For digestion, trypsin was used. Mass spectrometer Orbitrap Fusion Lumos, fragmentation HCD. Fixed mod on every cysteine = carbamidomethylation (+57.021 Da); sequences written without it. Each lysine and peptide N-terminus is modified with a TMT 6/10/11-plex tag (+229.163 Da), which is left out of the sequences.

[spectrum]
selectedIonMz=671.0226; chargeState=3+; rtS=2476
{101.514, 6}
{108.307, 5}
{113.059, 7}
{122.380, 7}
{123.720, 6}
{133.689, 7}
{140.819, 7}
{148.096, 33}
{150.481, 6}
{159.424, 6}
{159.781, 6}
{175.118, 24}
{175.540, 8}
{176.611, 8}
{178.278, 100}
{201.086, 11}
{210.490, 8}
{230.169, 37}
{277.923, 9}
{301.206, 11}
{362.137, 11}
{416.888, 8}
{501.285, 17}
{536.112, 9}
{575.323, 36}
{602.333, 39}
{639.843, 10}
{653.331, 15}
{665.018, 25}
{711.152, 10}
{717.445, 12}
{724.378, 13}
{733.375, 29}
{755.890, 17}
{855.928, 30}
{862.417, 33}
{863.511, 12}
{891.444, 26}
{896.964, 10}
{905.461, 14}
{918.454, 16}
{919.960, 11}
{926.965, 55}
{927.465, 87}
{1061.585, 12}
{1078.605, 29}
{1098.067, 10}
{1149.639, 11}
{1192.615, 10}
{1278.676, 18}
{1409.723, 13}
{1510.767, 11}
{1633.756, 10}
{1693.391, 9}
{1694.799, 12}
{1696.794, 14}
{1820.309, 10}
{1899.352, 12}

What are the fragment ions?
175.118 y1 | 863.511 y5 | 1078.605 y7 | 1149.639 y8 | 575.323 y8++ | 1278.676 y9 | 639.843 y9++ | 1409.723 y10 | 1510.767 y11 | 755.890 y11++ | 855.928 y13++ | 301.206 b1 | 501.285 b3 | 602.333 b4 | 733.375 b5 | 862.417 b6 | 717.445 y4-NH3 | 1061.585 y7-NH3 | 665.018 p-H2O+++ | 362.137 ETM internal | 230.169 cleaved tag

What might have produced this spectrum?
AAETMEASQETKTR
Probability: 99%
Could also be: none

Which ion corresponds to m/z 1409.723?
It is y10 at m/z 1409.723: the last 10 residues (MEASQETKTR), charge 1+.

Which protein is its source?
Hepatic triacylglycerol lipase (LIPC, A0A8C0TWC6, Canis lupus), residues 37 to 50.

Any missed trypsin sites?
1 found, after K12.

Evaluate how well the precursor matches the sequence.
The deviation from the calculated m/z of 671.0225 is +0.1 ppm.